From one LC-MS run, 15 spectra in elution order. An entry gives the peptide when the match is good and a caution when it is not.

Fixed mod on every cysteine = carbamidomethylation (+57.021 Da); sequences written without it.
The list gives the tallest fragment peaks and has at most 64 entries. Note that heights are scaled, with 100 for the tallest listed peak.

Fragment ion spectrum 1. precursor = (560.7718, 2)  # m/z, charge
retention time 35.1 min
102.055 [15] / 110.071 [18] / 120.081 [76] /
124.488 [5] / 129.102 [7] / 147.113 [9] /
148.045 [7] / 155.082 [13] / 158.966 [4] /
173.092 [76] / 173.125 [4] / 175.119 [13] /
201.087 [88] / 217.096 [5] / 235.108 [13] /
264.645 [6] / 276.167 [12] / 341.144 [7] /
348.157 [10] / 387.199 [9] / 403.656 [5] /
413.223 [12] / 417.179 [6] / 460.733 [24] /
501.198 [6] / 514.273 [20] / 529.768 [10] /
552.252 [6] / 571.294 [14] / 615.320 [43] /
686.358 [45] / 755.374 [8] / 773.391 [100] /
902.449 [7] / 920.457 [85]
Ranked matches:
  AEFSATTHTR [99%]
Assigned peaks: y1 (175.119) | y2 (276.167) | y3 (413.223) | y4 (514.273) | y5 (615.320) | y6 (686.358) | y7 (773.391) | y7^2 (387.199) | y8 (920.457) | y8^2 (460.733) | b2 (201.087) | b3 (348.157) | y7-H2O (755.374) | y8-H2O (902.449) | b4-H2O (417.179) | a2 (173.092) | internal FS-H2O (217.096) | internal FS (235.108) | immonium E (102.055) | immonium H (110.071) | immonium F (120.081)

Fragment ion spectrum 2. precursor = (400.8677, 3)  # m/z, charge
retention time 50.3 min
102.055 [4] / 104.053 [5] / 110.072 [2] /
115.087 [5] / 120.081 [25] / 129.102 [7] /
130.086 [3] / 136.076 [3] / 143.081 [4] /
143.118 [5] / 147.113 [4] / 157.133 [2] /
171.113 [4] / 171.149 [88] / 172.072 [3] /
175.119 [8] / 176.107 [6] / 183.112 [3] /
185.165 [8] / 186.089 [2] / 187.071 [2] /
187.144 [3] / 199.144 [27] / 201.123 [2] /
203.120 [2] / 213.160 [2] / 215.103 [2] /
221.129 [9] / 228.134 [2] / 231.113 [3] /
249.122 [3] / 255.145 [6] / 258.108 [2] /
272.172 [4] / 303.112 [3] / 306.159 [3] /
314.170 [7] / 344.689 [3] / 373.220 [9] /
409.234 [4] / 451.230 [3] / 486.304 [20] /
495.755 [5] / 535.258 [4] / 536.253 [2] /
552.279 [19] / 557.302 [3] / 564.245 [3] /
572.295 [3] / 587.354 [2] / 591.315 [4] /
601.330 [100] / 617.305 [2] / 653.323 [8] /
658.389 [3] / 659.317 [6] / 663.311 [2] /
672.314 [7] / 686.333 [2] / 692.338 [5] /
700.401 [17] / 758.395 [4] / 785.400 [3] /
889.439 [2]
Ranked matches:
  LNGMIHDCLK [90%]
Assigned peaks: y1 (147.113) | y4 (535.258) | y5 (672.314) | y6 (785.400) | b2 (228.134) | y1-H2O (129.102) | y1-NH3 (130.086) | immonium M (104.053) | immonium H (110.072)
Probably mixed in: VAAAMVSYPHR [z=3] - b2 (171.113) | y1 (175.119) | y3 (409.234) | y4 (572.295) | y6 (758.395) | y7 (889.439)

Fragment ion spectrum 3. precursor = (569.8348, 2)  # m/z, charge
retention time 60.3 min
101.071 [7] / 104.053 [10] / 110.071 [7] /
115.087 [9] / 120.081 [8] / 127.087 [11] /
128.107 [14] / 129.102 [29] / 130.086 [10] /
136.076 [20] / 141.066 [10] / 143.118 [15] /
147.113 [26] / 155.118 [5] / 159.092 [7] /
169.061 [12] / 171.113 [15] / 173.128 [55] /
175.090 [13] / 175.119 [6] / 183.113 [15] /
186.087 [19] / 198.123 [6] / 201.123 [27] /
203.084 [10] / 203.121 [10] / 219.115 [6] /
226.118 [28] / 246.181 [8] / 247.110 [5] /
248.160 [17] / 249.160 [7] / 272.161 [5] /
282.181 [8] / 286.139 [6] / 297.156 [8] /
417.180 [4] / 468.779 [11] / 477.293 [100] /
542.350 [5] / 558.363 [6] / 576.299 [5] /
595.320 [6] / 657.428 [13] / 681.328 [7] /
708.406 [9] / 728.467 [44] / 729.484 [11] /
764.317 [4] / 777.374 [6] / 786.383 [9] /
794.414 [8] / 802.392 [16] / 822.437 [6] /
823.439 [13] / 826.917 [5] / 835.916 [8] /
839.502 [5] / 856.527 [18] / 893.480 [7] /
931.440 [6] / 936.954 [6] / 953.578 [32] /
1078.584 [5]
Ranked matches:
  ANPQAVQALVK [99%]
Assigned peaks: y1 (147.113) | y2 (246.181) | y5 (558.363) | y6 (657.428) | y7 (728.467) | y8 (856.527) | y9 (953.578) | y9^2 (477.293) | b2 (186.087) | b9 (893.480) | y1-H2O (129.102) | y1-NH3 (130.086) | y8-NH3 (839.502) | y9-NH3^2 (468.779) | b2-NH3 (169.061) | internal PQA (297.156) | internal PQAVQA (595.320) | immonium Q (101.071)

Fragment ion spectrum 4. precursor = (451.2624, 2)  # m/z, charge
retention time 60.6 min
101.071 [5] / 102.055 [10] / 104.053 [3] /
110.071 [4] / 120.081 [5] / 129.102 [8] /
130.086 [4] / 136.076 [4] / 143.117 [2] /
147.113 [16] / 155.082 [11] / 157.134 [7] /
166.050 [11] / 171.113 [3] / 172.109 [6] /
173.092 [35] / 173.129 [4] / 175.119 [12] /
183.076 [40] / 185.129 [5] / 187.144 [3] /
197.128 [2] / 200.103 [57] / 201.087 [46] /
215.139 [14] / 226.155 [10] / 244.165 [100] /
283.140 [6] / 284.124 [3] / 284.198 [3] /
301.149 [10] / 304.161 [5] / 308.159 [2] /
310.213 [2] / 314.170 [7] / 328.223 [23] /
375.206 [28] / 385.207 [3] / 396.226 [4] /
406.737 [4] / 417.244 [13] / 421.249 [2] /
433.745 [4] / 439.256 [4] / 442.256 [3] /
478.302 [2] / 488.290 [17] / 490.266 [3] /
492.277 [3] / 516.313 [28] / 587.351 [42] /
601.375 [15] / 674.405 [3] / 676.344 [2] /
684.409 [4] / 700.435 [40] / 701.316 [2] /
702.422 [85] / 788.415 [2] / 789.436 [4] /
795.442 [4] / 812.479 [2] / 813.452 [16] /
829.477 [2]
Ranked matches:
  AQTLLMPK [99%]
Assigned peaks: y1 (147.113) | y2 (244.165) | y3 (375.206) | y4 (488.290) | y5 (601.375) | y6 (702.422) | b2 (200.103) | b3 (301.149) | y1-H2O (129.102) | y1-NH3 (130.086) | y2-H2O (226.155) | y6-H2O (684.409) | y7-NH3 (813.452) | y7-H2O^2 (406.737) | b2-NH3 (183.076) | b3-H2O (283.140) | b3-NH3 (284.124) | b4-H2O (396.226) | a2 (172.109) | parent-H2O^2 (442.256) | internal TL-CO (187.144) | internal TL-H2O (197.128) | internal TL (215.139) | internal TLL-H2O (310.213) | internal TLL (328.223) | immonium Q (101.071) | immonium M (104.053)
Probably mixed in: AELAVIER [z=2] - y1 (175.119) | b2 (201.087) | y2 (304.161) | b3 (314.170) | b4 (385.207) | y3 (417.244) | y4 (516.313) | y5 (587.351) | y6 (700.435) | y7 (829.477)

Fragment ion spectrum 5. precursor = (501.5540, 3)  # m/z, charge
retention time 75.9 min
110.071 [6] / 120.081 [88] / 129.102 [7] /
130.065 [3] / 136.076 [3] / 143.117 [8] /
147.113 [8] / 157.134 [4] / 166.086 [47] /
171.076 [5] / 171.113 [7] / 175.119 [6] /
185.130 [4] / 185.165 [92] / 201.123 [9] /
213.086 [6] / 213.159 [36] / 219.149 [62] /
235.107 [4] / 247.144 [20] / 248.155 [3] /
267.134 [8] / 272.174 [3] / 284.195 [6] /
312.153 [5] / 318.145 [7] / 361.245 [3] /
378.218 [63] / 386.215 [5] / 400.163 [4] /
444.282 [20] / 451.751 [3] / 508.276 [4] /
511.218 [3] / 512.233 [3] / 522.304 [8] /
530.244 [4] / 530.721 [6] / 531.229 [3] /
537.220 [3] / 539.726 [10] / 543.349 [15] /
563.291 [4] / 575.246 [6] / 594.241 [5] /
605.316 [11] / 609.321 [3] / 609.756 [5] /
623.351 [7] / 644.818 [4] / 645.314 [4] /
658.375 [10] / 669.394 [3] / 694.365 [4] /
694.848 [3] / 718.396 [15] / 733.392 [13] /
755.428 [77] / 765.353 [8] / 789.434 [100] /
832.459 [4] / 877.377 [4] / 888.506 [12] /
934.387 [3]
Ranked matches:
  DFHHGPWGSGASTF [99%]
Assigned peaks: y1 (166.086) | y2 (267.134) | b3 (400.163) | b4 (537.220) | b5 (594.241) | b7 (877.377) | b8 (934.387) | b9^2 (511.218) | b10^2 (539.726) | b11^2 (575.246) | b10-H2O^2 (530.721) | b12-H2O^2 (609.756) | a2 (235.107) | immonium H (110.071) | immonium F (120.081)
Probably mixed in: VFPDVPVTK [z=2] - y1 (147.113) | b2 (247.144) | y4 (444.282) | y5 (543.349) | y6 (658.375) | y7 (755.428)

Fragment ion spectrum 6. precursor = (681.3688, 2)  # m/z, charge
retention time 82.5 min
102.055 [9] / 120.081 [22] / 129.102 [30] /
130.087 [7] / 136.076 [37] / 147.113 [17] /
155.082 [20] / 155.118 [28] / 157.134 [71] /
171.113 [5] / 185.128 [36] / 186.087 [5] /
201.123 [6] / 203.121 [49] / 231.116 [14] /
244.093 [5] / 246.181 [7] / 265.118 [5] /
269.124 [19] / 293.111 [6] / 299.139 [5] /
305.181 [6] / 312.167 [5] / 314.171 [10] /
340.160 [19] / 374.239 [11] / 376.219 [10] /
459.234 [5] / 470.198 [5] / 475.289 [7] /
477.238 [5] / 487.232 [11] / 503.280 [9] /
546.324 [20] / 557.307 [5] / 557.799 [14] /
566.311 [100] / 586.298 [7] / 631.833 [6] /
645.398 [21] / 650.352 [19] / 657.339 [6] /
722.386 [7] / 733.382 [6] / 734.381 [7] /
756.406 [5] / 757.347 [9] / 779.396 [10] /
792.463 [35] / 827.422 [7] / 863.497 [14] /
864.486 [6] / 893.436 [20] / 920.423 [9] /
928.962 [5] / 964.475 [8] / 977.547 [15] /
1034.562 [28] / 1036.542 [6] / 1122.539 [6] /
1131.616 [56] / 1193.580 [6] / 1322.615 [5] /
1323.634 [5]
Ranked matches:
  VMPGNAFVAVAGTK [99%]
Assigned peaks: y1 (147.113) | y3 (305.181) | y4 (376.219) | y5 (475.289) | y6 (546.324) | y7 (645.398) | y8 (792.463) | y9 (863.497) | y10 (977.547) | y11 (1034.562) | y12 (1131.616) | y12^2 (566.311) | y13^2 (631.833) | b2 (231.116) | y1-H2O (129.102) | y1-NH3 (130.087) | y12-H2O^2 (557.307) | y12-NH3^2 (557.799) | a2 (203.121) | internal PG (155.082) | internal VA (171.113) | internal NA (186.087) | internal PGN (269.124) | internal PGNA (340.160) | internal PGNAF (487.232) | internal PGNAFV (586.298) | immonium F (120.081)
Probably mixed in: ALEYLKEAGTANEFEGAVK [z=3] - b2 (185.128) | y2 (246.181) | b3 (314.171) | y4 (374.239) | b4 (477.238) | y5 (503.280) | y6 (650.352) | y7 (779.396) | y8 (893.436) | y9 (964.475) | y11 (1122.539) | y12 (1193.580) | y13 (1322.615)

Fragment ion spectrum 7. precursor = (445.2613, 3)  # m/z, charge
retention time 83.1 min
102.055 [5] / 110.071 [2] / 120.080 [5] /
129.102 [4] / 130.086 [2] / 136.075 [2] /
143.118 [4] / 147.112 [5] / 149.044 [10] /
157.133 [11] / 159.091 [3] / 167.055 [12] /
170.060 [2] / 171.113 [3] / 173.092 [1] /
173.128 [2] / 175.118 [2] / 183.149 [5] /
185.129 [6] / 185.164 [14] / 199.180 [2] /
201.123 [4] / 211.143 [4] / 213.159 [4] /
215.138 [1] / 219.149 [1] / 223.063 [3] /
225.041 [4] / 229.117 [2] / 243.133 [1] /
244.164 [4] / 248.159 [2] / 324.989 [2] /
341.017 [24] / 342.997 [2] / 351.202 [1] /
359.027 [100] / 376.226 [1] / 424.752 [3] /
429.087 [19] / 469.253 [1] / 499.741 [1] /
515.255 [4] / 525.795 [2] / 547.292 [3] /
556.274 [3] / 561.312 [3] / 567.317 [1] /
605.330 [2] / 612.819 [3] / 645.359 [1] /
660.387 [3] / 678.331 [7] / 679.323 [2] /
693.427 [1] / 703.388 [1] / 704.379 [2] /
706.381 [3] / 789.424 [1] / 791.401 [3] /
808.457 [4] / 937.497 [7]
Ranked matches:
  LVALEDTIKGFK [90%]
Assigned peaks: y1 (147.112) | y3 (351.202) | y6 (693.427) | y7 (808.457) | y8 (937.497) | y8^2 (469.253) | y9^2 (525.795) | y10^2 (561.312) | b2 (213.159) | y1-H2O (129.102) | y1-NH3 (130.086) | a2 (185.164) | immonium E (102.055) | immonium F (120.080)

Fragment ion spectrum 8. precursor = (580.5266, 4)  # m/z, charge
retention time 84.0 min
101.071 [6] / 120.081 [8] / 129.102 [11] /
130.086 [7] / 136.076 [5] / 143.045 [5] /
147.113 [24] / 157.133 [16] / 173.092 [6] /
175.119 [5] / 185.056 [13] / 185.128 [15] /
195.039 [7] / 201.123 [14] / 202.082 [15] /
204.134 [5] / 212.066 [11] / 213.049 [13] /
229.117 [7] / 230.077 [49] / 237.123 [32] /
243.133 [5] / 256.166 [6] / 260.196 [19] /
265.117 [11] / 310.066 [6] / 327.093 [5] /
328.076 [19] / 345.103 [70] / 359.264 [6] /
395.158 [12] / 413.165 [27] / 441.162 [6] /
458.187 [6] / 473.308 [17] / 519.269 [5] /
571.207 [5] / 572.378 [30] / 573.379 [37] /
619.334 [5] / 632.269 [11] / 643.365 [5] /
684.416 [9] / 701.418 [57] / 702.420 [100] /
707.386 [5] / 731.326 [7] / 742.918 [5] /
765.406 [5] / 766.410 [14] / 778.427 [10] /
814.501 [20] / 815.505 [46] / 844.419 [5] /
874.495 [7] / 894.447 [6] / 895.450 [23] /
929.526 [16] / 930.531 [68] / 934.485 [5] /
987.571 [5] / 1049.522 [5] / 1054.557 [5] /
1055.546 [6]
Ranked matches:
  DKMGEAPFSVDANLLHSSSEGK [60%]
  something else [40%]
Assigned peaks: y1 (147.113) | y2 (204.134) | y7 (731.326) | y8 (844.419) | b6 (632.269) | y1-H2O (129.102) | y1-NH3 (130.086) | immonium F (120.081)
Probably mixed in: DNDLEVNVLK [z=2] - b2 (230.077) | y2 (260.196) | b3 (345.103) | y3 (359.264) | b4 (458.187) | y4 (473.308) | y5 (572.378) | y6 (701.418) | y7 (814.501) | y8 (929.526)

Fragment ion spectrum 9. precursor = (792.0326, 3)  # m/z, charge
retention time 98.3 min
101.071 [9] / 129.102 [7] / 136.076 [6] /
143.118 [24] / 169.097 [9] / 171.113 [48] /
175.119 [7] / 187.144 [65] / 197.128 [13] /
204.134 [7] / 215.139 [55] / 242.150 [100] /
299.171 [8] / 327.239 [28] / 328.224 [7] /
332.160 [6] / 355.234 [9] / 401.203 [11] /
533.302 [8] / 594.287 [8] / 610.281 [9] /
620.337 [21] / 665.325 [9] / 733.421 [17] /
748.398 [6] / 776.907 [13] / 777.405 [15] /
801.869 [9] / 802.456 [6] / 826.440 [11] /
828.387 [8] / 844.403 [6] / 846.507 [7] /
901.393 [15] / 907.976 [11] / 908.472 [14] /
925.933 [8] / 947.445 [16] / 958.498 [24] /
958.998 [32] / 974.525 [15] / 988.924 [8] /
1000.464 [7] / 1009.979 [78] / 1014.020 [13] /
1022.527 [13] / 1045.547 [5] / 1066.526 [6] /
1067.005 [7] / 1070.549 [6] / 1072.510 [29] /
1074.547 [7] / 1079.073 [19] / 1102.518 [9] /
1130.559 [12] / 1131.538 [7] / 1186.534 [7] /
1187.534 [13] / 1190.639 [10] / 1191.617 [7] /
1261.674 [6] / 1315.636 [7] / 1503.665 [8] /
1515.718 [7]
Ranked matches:
  AVAGVDCVVTDTWVSMNQEHR [99%]
Assigned peaks: y1 (175.119) | y7 (901.393) | y8 (1000.464) | y9 (1186.534) | y12 (1503.665) | y13^2 (801.869) | y16^2 (988.924) | b2 (171.113) | b3 (242.150) | b4 (299.171) | a2 (143.118) | immonium Q (101.071)
Probably mixed in: TLLQTYVGPHASEQILSGVTTR [z=3] - b2 (215.139) | b3 (328.224) | y5 (533.302) | y6 (620.337) | y7 (733.421) | y8 (846.507) | y11 (1190.639) | y12 (1261.674)

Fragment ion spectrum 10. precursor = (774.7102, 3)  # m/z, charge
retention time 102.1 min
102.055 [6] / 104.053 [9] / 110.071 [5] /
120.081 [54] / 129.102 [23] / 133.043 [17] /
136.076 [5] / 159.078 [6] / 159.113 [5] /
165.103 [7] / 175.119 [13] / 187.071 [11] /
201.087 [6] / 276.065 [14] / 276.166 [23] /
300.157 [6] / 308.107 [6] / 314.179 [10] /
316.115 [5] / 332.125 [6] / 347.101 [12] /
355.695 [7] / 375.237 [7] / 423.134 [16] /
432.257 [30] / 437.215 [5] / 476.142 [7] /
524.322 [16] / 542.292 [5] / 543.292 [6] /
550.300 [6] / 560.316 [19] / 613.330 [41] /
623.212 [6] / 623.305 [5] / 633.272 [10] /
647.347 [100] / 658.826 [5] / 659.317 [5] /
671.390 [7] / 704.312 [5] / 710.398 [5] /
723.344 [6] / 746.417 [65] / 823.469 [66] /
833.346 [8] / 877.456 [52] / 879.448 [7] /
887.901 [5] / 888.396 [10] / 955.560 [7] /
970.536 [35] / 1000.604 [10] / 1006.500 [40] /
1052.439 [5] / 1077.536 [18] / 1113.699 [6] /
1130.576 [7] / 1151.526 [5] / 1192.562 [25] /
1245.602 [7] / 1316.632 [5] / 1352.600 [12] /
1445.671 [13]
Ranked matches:
  DALKGGAPIFCDAEMVSQGVTR [99%]
Assigned peaks: y1 (175.119) | y2 (276.166) | y3 (375.237) | y4 (432.257) | y5 (560.316) | y6 (647.347) | y7 (746.417) | y8 (877.456) | y9 (1006.500) | y10 (1077.536) | y11 (1192.562) | y12 (1352.600) | b2 (187.071) | b3 (300.157) | b6 (542.292) | b7 (613.330) | b8^2 (355.695) | b9 (823.469) | b10 (970.536) | b11 (1130.576) | b12 (1245.602) | b12^2 (623.305) | b13 (1316.632) | b13^2 (658.826) | b14 (1445.671) | b14^2 (723.344) | y5-NH3 (543.292) | a2 (159.078) | internal AE (201.087) | internal CD (276.065) | internal FC (308.107) | internal DAE (316.115) | internal CDA (347.101) | internal FCD (423.134) | internal CDAE (476.142) | internal PIFCD (633.272) | internal PIFCDA (704.312) | immonium E (102.055) | immonium M (104.053) | immonium F (120.081) | immonium C(cam) (133.043)

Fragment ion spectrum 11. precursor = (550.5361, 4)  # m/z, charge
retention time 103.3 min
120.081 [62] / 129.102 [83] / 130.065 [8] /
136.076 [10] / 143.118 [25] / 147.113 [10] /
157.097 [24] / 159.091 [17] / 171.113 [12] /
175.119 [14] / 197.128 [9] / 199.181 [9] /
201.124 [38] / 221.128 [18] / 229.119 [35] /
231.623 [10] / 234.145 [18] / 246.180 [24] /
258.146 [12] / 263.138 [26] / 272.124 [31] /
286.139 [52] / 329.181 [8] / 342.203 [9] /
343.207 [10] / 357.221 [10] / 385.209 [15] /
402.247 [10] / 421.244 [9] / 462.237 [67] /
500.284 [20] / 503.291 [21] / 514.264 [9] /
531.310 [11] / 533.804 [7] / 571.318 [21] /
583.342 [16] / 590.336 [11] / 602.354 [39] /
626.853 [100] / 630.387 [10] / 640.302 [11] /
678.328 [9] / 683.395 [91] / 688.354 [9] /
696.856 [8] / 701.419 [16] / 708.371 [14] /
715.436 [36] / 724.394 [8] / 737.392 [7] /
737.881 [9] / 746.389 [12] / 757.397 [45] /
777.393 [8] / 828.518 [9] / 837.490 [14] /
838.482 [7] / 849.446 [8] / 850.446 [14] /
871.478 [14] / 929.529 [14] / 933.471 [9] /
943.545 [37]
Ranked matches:
  KEAPWNTLDHSLVFVPMSK [99%]
Assigned peaks: y1 (147.113) | y2 (234.145) | y4 (462.237) | y4^2 (231.623) | y6 (708.371) | y13^2 (737.392) | b2 (258.146) | b3 (329.181) | b11^2 (640.302) | b12^2 (696.856) | b13^2 (746.389) | y1-H2O (129.102) | b13-NH3^2 (737.881) | immonium F (120.081) | immonium W (159.091)

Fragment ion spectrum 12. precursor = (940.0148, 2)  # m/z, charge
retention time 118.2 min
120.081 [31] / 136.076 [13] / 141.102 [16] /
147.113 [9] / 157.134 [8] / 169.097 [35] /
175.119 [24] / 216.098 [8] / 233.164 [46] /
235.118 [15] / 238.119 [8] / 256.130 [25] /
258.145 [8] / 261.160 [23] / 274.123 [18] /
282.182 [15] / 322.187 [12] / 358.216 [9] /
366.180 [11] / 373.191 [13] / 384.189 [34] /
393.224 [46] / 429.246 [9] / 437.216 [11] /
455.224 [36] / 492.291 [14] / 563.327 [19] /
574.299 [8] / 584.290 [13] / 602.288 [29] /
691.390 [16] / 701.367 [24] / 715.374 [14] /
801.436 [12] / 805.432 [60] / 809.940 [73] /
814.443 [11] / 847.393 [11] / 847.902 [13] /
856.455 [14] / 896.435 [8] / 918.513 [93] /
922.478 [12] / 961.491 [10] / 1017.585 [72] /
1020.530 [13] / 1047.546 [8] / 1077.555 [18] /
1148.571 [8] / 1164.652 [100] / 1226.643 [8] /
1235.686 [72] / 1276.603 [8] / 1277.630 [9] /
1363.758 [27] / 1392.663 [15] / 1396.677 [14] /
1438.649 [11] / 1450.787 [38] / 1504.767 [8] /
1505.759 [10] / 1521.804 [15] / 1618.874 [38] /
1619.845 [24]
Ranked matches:
  FLPASQAFVLNQAVAFR [99%]
Assigned peaks: y1 (175.119) | y2 (322.187) | y3 (393.224) | y4 (492.291) | y5 (563.327) | y6 (691.390) | y7 (805.432) | y8 (918.513) | y9 (1017.585) | y10 (1164.652) | y11 (1235.686) | y12 (1363.758) | y13 (1450.787) | y14 (1521.804) | y15 (1618.874) | y15^2 (809.940) | b2 (261.160) | b3 (358.216) | b4 (429.246) | b7 (715.374) | y15-NH3^2 (801.436) | a2 (233.164) | internal PA-CO (141.102) | internal PA (169.097) | internal SQ (216.098) | internal PAS-H2O (238.119) | internal PAS (256.130) | internal LPA (282.182) | internal PASQ (384.189) | internal PASQA (455.224) | immonium F (120.081)

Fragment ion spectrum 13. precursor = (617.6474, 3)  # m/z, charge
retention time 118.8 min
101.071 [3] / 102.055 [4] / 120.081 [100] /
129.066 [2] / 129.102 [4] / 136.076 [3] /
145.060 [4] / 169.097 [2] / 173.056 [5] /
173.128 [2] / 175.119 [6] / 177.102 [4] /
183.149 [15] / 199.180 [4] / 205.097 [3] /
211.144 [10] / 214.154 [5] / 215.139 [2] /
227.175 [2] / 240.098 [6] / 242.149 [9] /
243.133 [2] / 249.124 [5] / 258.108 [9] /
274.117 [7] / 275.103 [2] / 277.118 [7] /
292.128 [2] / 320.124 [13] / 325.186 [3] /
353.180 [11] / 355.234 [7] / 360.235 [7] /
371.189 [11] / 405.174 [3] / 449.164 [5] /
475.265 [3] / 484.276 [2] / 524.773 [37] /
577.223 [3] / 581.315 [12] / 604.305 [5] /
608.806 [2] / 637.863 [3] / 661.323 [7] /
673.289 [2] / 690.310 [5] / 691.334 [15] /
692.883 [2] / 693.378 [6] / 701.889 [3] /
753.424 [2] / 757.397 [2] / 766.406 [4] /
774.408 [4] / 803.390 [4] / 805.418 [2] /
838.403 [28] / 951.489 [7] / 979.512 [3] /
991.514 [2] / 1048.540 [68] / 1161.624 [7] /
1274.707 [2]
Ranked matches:
  DGFEQLLPIFSEDGKR [99%]
Assigned peaks: y1 (175.119) | y3 (360.235) | y4 (475.265) | y5 (604.305) | y6 (691.334) | y7 (838.403) | y8 (951.489) | y9 (1048.540) | y9^2 (524.773) | y10 (1161.624) | y10^2 (581.315) | y11 (1274.707) | y11^2 (637.863) | y12^2 (701.889) | y13^2 (766.406) | b2 (173.056) | b3 (320.124) | b4 (449.164) | b5 (577.223) | b6 (690.310) | b7 (803.390) | y12-H2O^2 (692.883) | y12-NH3^2 (693.378) | y13-H2O^2 (757.397) | b6-NH3 (673.289) | a2 (145.060) | a3 (292.128) | internal GF-CO (177.102) | internal LP-CO (183.149) | internal LL-CO (199.180) | internal GF (205.097) | internal LP (211.144) | internal QL-CO (214.154) | internal LL (227.175) | internal EQ-H2O (240.098) | internal QL (242.149) | internal FE-CO (249.124) | internal EQ (258.108) | internal FE (277.118) | internal EQL-H2O (353.180) | internal QLL (355.234) | internal EQL (371.189) | internal FEQ (405.174) | internal EQLL (484.276) | immonium Q (101.071) | immonium E (102.055) | immonium F (120.081)

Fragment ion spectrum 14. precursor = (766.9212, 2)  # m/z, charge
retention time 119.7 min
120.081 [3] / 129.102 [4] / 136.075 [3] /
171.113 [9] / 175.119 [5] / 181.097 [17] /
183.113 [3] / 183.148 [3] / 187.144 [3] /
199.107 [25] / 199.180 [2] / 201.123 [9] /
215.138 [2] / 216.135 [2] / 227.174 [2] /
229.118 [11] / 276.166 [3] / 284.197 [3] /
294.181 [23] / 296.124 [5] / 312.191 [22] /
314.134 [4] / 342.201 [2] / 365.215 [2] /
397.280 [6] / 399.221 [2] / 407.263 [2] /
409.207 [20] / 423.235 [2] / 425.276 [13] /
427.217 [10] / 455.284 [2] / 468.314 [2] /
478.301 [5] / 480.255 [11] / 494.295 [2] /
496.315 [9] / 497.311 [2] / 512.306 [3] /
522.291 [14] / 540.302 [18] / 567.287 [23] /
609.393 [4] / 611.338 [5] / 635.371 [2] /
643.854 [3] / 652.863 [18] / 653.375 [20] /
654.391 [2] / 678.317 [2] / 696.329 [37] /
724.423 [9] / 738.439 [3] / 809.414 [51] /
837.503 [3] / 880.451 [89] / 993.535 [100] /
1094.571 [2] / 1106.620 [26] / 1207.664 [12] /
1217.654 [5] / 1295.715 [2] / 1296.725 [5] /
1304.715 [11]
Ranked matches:
  LDPTILALESGFTR [99%]
Assigned peaks: y1 (175.119) | y2 (276.166) | y3 (423.235) | y4 (480.255) | y5 (567.287) | y6 (696.329) | y7 (809.414) | y8 (880.451) | y9 (993.535) | y10 (1106.620) | y11 (1207.664) | y12 (1304.715) | y12^2 (652.863) | b2 (229.118) | b4 (427.217) | b5 (540.302) | b7 (724.423) | b8 (837.503) | y6-H2O (678.317) | y12-H2O^2 (643.854) | b4-H2O (409.207) | b5-H2O (522.291) | b6-H2O (635.371) | a2 (201.123) | a4 (399.221) | a5 (512.306) | internal PT-CO (171.113) | internal PT-H2O (181.097) | internal TI-CO (187.144) | internal PT (199.107) | internal IL-CO (199.180) | internal TI (215.138) | internal IL (227.174) | internal PTI-H2O (294.181) | internal DPT-H2O (296.124) | internal PTI (312.191) | internal DPT (314.134) | internal PTIL (425.276) | internal PTILA (496.315) | internal PTILAL (609.393) | immonium F (120.081)

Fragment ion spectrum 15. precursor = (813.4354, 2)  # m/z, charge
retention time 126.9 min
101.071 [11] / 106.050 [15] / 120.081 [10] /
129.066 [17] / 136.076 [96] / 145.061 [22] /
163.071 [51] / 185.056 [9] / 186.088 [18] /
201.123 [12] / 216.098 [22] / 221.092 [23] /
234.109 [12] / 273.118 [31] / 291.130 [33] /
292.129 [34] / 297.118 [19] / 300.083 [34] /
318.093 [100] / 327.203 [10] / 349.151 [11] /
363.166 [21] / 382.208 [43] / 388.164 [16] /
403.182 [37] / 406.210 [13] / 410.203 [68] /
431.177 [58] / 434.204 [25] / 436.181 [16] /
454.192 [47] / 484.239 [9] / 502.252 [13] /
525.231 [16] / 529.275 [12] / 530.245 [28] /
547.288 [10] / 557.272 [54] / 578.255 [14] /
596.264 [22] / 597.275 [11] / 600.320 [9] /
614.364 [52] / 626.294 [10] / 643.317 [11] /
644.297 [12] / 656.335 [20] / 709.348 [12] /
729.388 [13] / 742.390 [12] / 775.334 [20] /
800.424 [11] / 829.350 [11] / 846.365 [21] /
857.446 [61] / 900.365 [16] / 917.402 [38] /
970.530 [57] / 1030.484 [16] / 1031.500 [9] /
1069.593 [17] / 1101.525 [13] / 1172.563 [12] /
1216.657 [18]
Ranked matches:
  [Gln->pyro-Glu]-QGAGIFVLGADPALSAR [99%]
Assigned peaks: y6 (614.364) | y7 (729.388) | y8 (800.424) | y9 (857.446) | y10 (970.530) | y11 (1069.593) | y12 (1216.657) | b4 (297.118) | b5 (410.203) | b6 (557.272) | b7 (656.335) | y12-NH3^2 (600.320) | a5 (382.208) | a6 (529.275) | internal GAG (186.088) | immonium Q (101.071) | immonium F (120.081)
Probably mixed in: DSDIVNMAAIAAYGAGS [z=2] - y1 (106.050) | y2 (163.071) | y3 (234.109) | y4 (291.130) | b3 (318.093) | b4 (431.177) | y5 (454.192) | y6 (525.231) | b5 (530.245) | y7 (596.264) | y8 (709.348) | b8 (846.365) | b9 (917.402) | b10 (1030.484) | b11 (1101.525) | b12 (1172.563)

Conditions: Protein digestion was performed with trypsin. Acquisition: HCD on Orbitrap Exploris 480.